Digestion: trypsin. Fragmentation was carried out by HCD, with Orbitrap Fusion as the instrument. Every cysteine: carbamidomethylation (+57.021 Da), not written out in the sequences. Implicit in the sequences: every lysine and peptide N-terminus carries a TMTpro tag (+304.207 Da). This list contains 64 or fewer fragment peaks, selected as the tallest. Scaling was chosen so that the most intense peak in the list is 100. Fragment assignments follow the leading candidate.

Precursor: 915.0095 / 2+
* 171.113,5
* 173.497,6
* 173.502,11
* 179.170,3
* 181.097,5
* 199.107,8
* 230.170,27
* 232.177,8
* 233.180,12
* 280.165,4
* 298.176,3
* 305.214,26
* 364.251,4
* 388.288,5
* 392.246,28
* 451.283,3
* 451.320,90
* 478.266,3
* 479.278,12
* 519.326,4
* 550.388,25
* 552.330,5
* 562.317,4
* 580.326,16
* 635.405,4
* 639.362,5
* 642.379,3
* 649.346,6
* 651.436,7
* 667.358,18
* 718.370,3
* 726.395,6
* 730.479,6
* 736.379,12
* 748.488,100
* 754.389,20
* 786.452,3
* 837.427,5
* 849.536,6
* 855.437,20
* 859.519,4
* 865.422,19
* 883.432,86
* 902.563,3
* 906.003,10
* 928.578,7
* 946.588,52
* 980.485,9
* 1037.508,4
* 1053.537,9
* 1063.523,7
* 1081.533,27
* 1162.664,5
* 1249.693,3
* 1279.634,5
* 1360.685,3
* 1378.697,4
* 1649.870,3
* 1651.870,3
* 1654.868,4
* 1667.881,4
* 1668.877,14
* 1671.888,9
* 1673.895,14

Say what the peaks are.
451.320: y1
550.388: y2
651.436: y3
748.488: y4
849.536: y5
946.588: y6
1162.664: y8
1249.693: y9
392.246: b1
479.278: b2
580.326: b3
667.358: b4
754.389: b5
883.432: b6
980.485: b7
1081.533: b8
1279.634: b10
1378.697: b11
730.479: y4-H2O
928.578: y6-H2O
562.317: b3-H2O
649.346: b4-H2O
736.379: b5-H2O
865.422: b6-H2O
1063.523: b8-H2O
1360.685: b11-H2O
364.251: a1
451.283: a2
552.330: a3
639.362: a4
726.395: a5
855.437: a6
1053.537: a8
906.003: precursor-H2O(2+)
171.113: int. PT-CO
181.097: int. PT-H2O
199.107: int. PT
280.165: int. PTV-H2O
298.176: int. PTV
305.214: tag ion

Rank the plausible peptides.
SSTSSEPTPTVK
Assignment confidence: secure

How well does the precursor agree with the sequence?
The m/z calculates to 915.0110, so the error is -1.7 ppm.